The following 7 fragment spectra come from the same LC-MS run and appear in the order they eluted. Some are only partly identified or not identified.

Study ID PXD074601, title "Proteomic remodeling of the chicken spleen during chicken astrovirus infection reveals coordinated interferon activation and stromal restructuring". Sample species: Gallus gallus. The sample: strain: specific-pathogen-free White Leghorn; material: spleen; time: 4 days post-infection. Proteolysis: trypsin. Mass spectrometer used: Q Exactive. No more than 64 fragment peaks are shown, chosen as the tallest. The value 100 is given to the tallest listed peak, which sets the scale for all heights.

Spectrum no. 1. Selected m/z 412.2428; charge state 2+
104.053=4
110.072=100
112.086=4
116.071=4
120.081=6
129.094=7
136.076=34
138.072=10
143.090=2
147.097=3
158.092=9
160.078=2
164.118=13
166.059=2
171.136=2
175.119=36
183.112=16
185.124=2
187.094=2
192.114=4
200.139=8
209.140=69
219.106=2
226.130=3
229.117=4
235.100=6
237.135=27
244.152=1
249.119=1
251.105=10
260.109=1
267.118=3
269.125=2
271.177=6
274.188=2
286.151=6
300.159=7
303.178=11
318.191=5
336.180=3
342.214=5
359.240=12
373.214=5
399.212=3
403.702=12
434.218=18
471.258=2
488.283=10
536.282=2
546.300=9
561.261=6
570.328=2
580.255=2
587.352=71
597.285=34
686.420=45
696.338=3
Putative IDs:
1) HVVEALR - 0.99
Assigned peaks:
104.053=4 <unassigned>
110.072=100 <imm(H)>
112.086=4 <imm(R-NH3)>
116.071=4 <unassigned>
120.081=6 <unassigned>
129.094=7 <unassigned>
136.076=34 <unassigned>
138.072=10 <unassigned>
143.090=2 <unassigned>
147.097=3 <unassigned>
158.092=9 <y1-NH3>
160.078=2 <unassigned>
164.118=13 <unassigned>
166.059=2 <unassigned>
171.136=2 <unassigned>
175.119=36 <y1>
183.112=16 <unassigned>
185.124=2 <unassigned>
187.094=2 <unassigned>
192.114=4 <unassigned>
200.139=8 <unassigned>
209.140=69 <a2>
219.106=2 <unassigned>
226.130=3 <unassigned>
229.117=4 <internal VE>
235.100=6 <unassigned>
237.135=27 <b2>
244.152=1 <unassigned>
249.119=1 <unassigned>
251.105=10 <unassigned>
260.109=1 <unassigned>
267.118=3 <unassigned>
269.125=2 <unassigned>
271.177=6 <y2-NH3>
274.188=2 <unassigned>
286.151=6 <unassigned>
300.159=7 <unassigned>
303.178=11 <unassigned>
318.191=5 <b3-H2O>
336.180=3 <unassigned>
342.214=5 <y3-NH3>
359.240=12 <y3>
373.214=5 <unassigned>
399.212=3 <unassigned>
403.702=12 <unassigned>
434.218=18 <unassigned>
471.258=2 <y4-NH3>
488.283=10 <y4>
536.282=2 <b5>
546.300=9 <unassigned>
561.261=6 <unassigned>
570.328=2 <y5-NH3>
580.255=2 <unassigned>
587.352=71 <y5>
597.285=34 <unassigned>
686.420=45 <y6>
696.338=3 <unassigned>

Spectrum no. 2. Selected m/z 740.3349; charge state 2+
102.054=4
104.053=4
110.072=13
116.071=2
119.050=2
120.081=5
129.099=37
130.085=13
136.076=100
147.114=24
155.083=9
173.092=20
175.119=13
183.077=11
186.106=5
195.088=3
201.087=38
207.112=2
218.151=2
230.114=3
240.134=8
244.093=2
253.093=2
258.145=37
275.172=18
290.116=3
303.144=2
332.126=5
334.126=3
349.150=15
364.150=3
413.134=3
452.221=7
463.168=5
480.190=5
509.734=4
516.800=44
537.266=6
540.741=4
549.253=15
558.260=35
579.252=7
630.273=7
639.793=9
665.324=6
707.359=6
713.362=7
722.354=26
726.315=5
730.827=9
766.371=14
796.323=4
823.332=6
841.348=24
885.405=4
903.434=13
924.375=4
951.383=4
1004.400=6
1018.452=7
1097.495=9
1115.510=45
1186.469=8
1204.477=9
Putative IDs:
1) EAYPDHTQFDQK at M+1 - 0.99
Assigned peaks:
102.054=4 <a1>
104.053=4 <unassigned>
110.072=13 <imm(H)>
116.071=2 <unassigned>
119.050=2 <unassigned>
120.081=5 <imm(F)>
129.099=37 <unassigned>
130.085=13 <y1-NH3>
136.076=100 <imm(Y)>
147.114=24 <y1>
155.083=9 <unassigned>
173.092=20 <a2>
175.119=13 <unassigned>
183.077=11 <b2-H2O>
186.106=5 <unassigned>
195.088=3 <unassigned>
201.087=38 <b2>
207.112=2 <unassigned>
218.151=2 <unassigned>
230.114=3 <internal TQ>
240.134=8 <unassigned>
244.093=2 <internal DQ>
253.093=2 <internal DH>
258.145=37 <y2-NH3>
275.172=18 <y2>
290.116=3 <unassigned>
303.144=2 <unassigned>
332.126=5 <unassigned>
334.126=3 <unassigned>
349.150=15 <unassigned>
364.150=3 <b3>
413.134=3 <unassigned>
452.221=7 <y7++>
463.168=5 <unassigned>
480.190=5 <unassigned>
509.734=4 <y8++>
516.800=44 <unassigned>
537.266=6 <y4>
540.741=4 <unassigned>
549.253=15 <y9-H2O++>
558.260=35 <y9++>
579.252=7 <internal PDHTQ>
630.273=7 <unassigned>
639.793=9 <y10++>
665.324=6 <y5>
707.359=6 <unassigned>
713.362=7 <unassigned>
722.354=26 <unassigned>
726.315=5 <unassigned>
730.827=9 <precursor-H2O++>
766.371=14 <y6>
796.323=4 <b7-H2O>
823.332=6 <unassigned>
841.348=24 <unassigned>
885.405=4 <unassigned>
903.434=13 <y7>
924.375=4 <b8-H2O>
951.383=4 <unassigned>
1004.400=6 <unassigned>
1018.452=7 <y8>
1097.495=9 <y9-H2O>
1115.510=45 <y9>
1186.469=8 <b10-H2O>
1204.477=9 <b10>

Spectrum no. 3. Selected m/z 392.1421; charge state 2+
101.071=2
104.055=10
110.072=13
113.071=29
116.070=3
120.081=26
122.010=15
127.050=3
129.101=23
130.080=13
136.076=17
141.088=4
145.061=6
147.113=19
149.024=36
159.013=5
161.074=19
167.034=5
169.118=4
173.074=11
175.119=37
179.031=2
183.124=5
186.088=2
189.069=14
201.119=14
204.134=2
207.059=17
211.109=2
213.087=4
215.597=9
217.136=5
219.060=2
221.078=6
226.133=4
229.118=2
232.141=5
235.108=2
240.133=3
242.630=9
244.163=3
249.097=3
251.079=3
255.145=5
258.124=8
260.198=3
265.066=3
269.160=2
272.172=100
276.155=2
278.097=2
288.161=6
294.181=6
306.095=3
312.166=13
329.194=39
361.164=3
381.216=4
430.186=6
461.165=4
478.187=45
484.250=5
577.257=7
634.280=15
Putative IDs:
1) C[Methylthio]GVC[Methylthio]PGR - 0.99
Assigned peaks:
101.071=2 <unassigned>
104.055=10 <unassigned>
110.072=13 <unassigned>
113.071=29 <unassigned>
116.070=3 <unassigned>
120.081=26 <unassigned>
122.010=15 <a1>
127.050=3 <unassigned>
129.101=23 <unassigned>
130.080=13 <unassigned>
136.076=17 <unassigned>
141.088=4 <unassigned>
145.061=6 <unassigned>
147.113=19 <unassigned>
149.024=36 <unassigned>
159.013=5 <unassigned>
161.074=19 <unassigned>
167.034=5 <unassigned>
169.118=4 <unassigned>
173.074=11 <unassigned>
175.119=37 <y1>
179.031=2 <a2>
183.124=5 <unassigned>
186.088=2 <unassigned>
189.069=14 <unassigned>
201.119=14 <unassigned>
204.134=2 <unassigned>
207.059=17 <unassigned>
211.109=2 <unassigned>
213.087=4 <unassigned>
215.597=9 <unassigned>
217.136=5 <unassigned>
219.060=2 <unassigned>
221.078=6 <unassigned>
226.133=4 <unassigned>
229.118=2 <unassigned>
232.141=5 <y2>
235.108=2 <unassigned>
240.133=3 <unassigned>
242.630=9 <unassigned>
244.163=3 <unassigned>
249.097=3 <unassigned>
251.079=3 <unassigned>
255.145=5 <unassigned>
258.124=8 <unassigned>
260.198=3 <unassigned>
265.066=3 <unassigned>
269.160=2 <unassigned>
272.172=100 <unassigned>
276.155=2 <unassigned>
278.097=2 <a3>
288.161=6 <unassigned>
294.181=6 <unassigned>
306.095=3 <b3>
312.166=13 <y3-NH3>
329.194=39 <y3>
361.164=3 <unassigned>
381.216=4 <unassigned>
430.186=6 <unassigned>
461.165=4 <y4-NH3>
478.187=45 <y4>
484.250=5 <unassigned>
577.257=7 <y5>
634.280=15 <y6>

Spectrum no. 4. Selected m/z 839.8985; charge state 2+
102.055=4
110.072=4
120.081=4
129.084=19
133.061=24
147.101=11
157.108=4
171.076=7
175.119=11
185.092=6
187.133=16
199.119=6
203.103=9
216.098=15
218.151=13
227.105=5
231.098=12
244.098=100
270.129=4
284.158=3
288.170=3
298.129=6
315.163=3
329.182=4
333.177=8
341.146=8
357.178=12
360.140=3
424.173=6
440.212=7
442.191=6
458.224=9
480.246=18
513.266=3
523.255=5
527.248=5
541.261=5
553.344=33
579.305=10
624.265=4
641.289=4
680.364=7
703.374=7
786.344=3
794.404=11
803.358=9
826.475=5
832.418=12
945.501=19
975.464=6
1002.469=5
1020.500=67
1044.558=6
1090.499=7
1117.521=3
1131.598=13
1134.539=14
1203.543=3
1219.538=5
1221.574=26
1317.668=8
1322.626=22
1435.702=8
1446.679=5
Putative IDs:
1) TEEGESVLEQSLAER at M+2 - 0.90
Assigned peaks:
102.055=4 <imm(E)>
110.072=4 <unassigned>
120.081=4 <unassigned>
129.084=19 <unassigned>
133.061=24 <unassigned>
147.101=11 <unassigned>
157.108=4 <y1-H2O>
171.076=7 <unassigned>
175.119=11 <y1>
185.092=6 <unassigned>
187.133=16 <unassigned>
199.119=6 <unassigned>
203.103=9 <a2>
216.098=15 <unassigned>
218.151=13 <unassigned>
227.105=5 <unassigned>
231.098=12 <b2>
244.098=100 <unassigned>
270.129=4 <unassigned>
284.158=3 <unassigned>
288.170=3 <unassigned>
298.129=6 <unassigned>
315.163=3 <unassigned>
329.182=4 <unassigned>
333.177=8 <unassigned>
341.146=8 <unassigned>
357.178=12 <unassigned>
360.140=3 <b3>
424.173=6 <unassigned>
440.212=7 <unassigned>
442.191=6 <unassigned>
458.224=9 <unassigned>
480.246=18 <unassigned>
513.266=3 <unassigned>
523.255=5 <unassigned>
527.248=5 <unassigned>
541.261=5 <unassigned>
553.344=33 <unassigned>
579.305=10 <unassigned>
624.265=4 <unassigned>
641.289=4 <unassigned>
680.364=7 <unassigned>
703.374=7 <y6>
786.344=3 <unassigned>
794.404=11 <unassigned>
803.358=9 <unassigned>
826.475=5 <unassigned>
832.418=12 <y7>
945.501=19 <y8>
975.464=6 <unassigned>
1002.469=5 <unassigned>
1020.500=67 <unassigned>
1044.558=6 <unassigned>
1090.499=7 <unassigned>
1117.521=3 <unassigned>
1131.598=13 <y10>
1134.539=14 <unassigned>
1203.543=3 <unassigned>
1219.538=5 <unassigned>
1221.574=26 <unassigned>
1317.668=8 <y12>
1322.626=22 <unassigned>
1435.702=8 <unassigned>
1446.679=5 <unassigned>

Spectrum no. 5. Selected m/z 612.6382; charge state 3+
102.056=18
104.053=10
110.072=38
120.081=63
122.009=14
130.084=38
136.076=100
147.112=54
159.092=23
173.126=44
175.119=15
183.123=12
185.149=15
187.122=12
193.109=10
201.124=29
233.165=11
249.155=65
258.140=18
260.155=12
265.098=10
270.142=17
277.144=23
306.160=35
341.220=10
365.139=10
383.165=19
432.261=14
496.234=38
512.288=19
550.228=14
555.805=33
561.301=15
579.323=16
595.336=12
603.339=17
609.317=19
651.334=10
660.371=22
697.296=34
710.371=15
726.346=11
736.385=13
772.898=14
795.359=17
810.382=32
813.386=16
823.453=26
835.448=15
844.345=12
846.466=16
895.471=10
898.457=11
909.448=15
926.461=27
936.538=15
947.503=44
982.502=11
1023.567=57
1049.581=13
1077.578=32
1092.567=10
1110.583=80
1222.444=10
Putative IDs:
1) DRPVEESLVLFEDMR at M+1 - 0.99
Assigned peaks:
102.056=18 <imm(E)>
104.053=10 <imm(M)>
110.072=38 <unassigned>
120.081=63 <imm(F)>
122.009=14 <unassigned>
130.084=38 <unassigned>
136.076=100 <unassigned>
147.112=54 <unassigned>
159.092=23 <unassigned>
173.126=44 <unassigned>
175.119=15 <y1>
183.123=12 <unassigned>
185.149=15 <unassigned>
187.122=12 <unassigned>
193.109=10 <unassigned>
201.124=29 <unassigned>
233.165=11 <unassigned>
249.155=65 <unassigned>
258.140=18 <unassigned>
260.155=12 <unassigned>
265.098=10 <unassigned>
270.142=17 <unassigned>
277.144=23 <unassigned>
306.160=35 <y2>
341.220=10 <unassigned>
365.139=10 <unassigned>
383.165=19 <unassigned>
432.261=14 <unassigned>
496.234=38 <unassigned>
512.288=19 <unassigned>
550.228=14 <y4>
555.805=33 <unassigned>
561.301=15 <b10-NH3++>
579.323=16 <unassigned>
595.336=12 <unassigned>
603.339=17 <unassigned>
609.317=19 <unassigned>
651.334=10 <unassigned>
660.371=22 <unassigned>
697.296=34 <y5>
710.371=15 <unassigned>
726.346=11 <b6>
736.385=13 <unassigned>
772.898=14 <unassigned>
795.359=17 <b7-H2O>
810.382=32 <y6>
813.386=16 <b7>
823.453=26 <unassigned>
835.448=15 <unassigned>
844.345=12 <unassigned>
846.466=16 <unassigned>
895.471=10 <unassigned>
898.457=11 <unassigned>
909.448=15 <y7>
926.461=27 <b8>
936.538=15 <unassigned>
947.503=44 <unassigned>
982.502=11 <unassigned>
1023.567=57 <unassigned>
1049.581=13 <unassigned>
1077.578=32 <unassigned>
1092.567=10 <unassigned>
1110.583=80 <unassigned>
1222.444=10 <unassigned>

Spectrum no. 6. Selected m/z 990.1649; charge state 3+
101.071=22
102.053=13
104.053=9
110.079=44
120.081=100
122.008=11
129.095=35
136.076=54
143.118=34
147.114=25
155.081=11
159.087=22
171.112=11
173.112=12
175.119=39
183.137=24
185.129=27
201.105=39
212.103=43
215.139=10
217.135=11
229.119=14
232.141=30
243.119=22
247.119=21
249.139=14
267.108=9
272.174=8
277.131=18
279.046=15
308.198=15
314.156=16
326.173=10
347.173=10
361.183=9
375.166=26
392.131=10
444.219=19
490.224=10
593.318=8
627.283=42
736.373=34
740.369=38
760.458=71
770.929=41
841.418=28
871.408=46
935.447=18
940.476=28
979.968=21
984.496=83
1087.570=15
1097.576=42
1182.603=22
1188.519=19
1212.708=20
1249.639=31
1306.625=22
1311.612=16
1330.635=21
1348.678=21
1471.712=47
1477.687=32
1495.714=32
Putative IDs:
1) AVSGFLEHVFSSSFPNYILMLHEEGR at M+2 - 0.90
Assigned peaks:
101.071=22 <unassigned>
102.053=13 <imm(E)>
104.053=9 <imm(M)>
110.079=44 <unassigned>
120.081=100 <imm(F)>
122.008=11 <unassigned>
129.095=35 <unassigned>
136.076=54 <imm(Y)>
143.118=34 <a2>
147.114=25 <unassigned>
155.081=11 <unassigned>
159.087=22 <unassigned>
171.112=11 <b2>
173.112=12 <unassigned>
175.119=39 <y1>
183.137=24 <unassigned>
185.129=27 <unassigned>
201.105=39 <unassigned>
212.103=43 <internal PN>
215.139=10 <unassigned>
217.135=11 <unassigned>
229.119=14 <unassigned>
232.141=30 <y2>
243.119=22 <unassigned>
247.119=21 <unassigned>
249.139=14 <unassigned>
267.108=9 <internal EH>
272.174=8 <unassigned>
277.131=18 <unassigned>
279.046=15 <unassigned>
308.198=15 <unassigned>
314.156=16 <unassigned>
326.173=10 <unassigned>
347.173=10 <unassigned>
361.183=9 <y3>
375.166=26 <internal PNY>
392.131=10 <unassigned>
444.219=19 <b5-H2O>
490.224=10 <y4>
593.318=8 <unassigned>
627.283=42 <y5>
736.373=34 <y12++>
740.369=38 <y6>
760.458=71 <unassigned>
770.929=41 <unassigned>
841.418=28 <b8>
871.408=46 <y7>
935.447=18 <b17++>
940.476=28 <b9>
979.968=21 <unassigned>
984.496=83 <y8>
1087.570=15 <b10>
1097.576=42 <y9>
1182.603=22 <unassigned>
1188.519=19 <unassigned>
1212.708=20 <unassigned>
1249.639=31 <unassigned>
1306.625=22 <unassigned>
1311.612=16 <unassigned>
1330.635=21 <b13-H2O>
1348.678=21 <unassigned>
1471.712=47 <y12>
1477.687=32 <b14-H2O>
1495.714=32 <b14>

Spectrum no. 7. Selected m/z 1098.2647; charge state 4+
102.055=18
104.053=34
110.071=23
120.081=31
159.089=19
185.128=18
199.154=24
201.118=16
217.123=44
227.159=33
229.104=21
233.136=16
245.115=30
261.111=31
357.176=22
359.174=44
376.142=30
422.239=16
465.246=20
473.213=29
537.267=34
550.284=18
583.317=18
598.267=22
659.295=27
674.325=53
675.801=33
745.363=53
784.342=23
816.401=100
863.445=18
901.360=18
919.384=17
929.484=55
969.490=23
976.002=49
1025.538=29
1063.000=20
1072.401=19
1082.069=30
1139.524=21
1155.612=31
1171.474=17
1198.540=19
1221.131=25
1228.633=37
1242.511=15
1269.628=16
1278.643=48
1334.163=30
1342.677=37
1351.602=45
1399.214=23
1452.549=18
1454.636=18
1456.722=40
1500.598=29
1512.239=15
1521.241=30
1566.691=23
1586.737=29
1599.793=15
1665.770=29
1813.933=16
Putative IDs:
1) LAEDYGHDPTVTSLLDTMDIFFEIVTNPDGYAFTHSSNR at M+1 - 0.60
Assigned peaks:
102.055=18 <imm(E)>
104.053=34 <imm(M)>
110.071=23 <imm(H)>
120.081=31 <imm(F)>
159.089=19 <unassigned>
185.128=18 <b2>
199.154=24 <unassigned>
201.118=16 <unassigned>
217.123=44 <unassigned>
227.159=33 <unassigned>
229.104=21 <unassigned>
233.136=16 <unassigned>
245.115=30 <unassigned>
261.111=31 <unassigned>
357.176=22 <unassigned>
359.174=44 <unassigned>
376.142=30 <unassigned>
422.239=16 <unassigned>
465.246=20 <unassigned>
473.213=29 <unassigned>
537.267=34 <unassigned>
550.284=18 <unassigned>
583.317=18 <unassigned>
598.267=22 <unassigned>
659.295=27 <unassigned>
674.325=53 <unassigned>
675.801=33 <unassigned>
745.363=53 <unassigned>
784.342=23 <unassigned>
816.401=100 <unassigned>
863.445=18 <unassigned>
901.360=18 <b8>
919.384=17 <unassigned>
929.484=55 <unassigned>
969.490=23 <unassigned>
976.002=49 <unassigned>
1025.538=29 <unassigned>
1063.000=20 <unassigned>
1072.401=19 <unassigned>
1082.069=30 <unassigned>
1139.524=21 <y10>
1155.612=31 <unassigned>
1171.474=17 <unassigned>
1198.540=19 <b11>
1221.131=25 <unassigned>
1228.633=37 <unassigned>
1242.511=15 <unassigned>
1269.628=16 <unassigned>
1278.643=48 <unassigned>
1334.163=30 <unassigned>
1342.677=37 <unassigned>
1351.602=45 <y12>
1399.214=23 <unassigned>
1452.549=18 <unassigned>
1454.636=18 <unassigned>
1456.722=40 <unassigned>
1500.598=29 <unassigned>
1512.239=15 <unassigned>
1521.241=30 <unassigned>
1566.691=23 <y14>
1586.737=29 <unassigned>
1599.793=15 <unassigned>
1665.770=29 <y15>
1813.933=16 <unassigned>